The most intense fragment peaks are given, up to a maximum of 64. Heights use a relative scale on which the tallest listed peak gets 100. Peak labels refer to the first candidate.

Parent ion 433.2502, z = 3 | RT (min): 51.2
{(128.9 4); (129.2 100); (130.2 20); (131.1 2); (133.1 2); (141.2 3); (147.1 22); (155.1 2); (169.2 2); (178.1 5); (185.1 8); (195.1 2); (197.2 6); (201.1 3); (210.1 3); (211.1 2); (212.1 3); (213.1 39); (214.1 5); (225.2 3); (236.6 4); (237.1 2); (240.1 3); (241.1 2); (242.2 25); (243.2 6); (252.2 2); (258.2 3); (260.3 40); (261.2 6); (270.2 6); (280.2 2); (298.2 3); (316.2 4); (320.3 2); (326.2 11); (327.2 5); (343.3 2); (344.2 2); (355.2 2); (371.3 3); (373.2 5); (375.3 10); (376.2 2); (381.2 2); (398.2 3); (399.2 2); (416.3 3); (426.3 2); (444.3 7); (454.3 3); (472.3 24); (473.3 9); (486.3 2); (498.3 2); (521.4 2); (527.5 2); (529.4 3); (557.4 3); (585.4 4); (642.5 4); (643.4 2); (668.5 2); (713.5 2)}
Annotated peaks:
a1+ or y1-H2O+ 129.2
y1+ 147.1
a2+ or y2-H2O+ 242.2
y2+ 260.3
b2+ 270.2
y3+ 375.3
y3+ iso1 376.2
y4+ 472.3
y4+ iso1 473.3
y5+ 585.4
b5+ 642.5
b5+ iso1 643.4
b6+ 713.5
Proposed peptide: [+57.0215]-VLKEDALPDLK - 0.75
Observed mass: 1296.729 Da

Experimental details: The protein sample was treated with trypsin for digestion. Fragmented using HCD. Expect fragment mass errors of up to 0.5 m/z.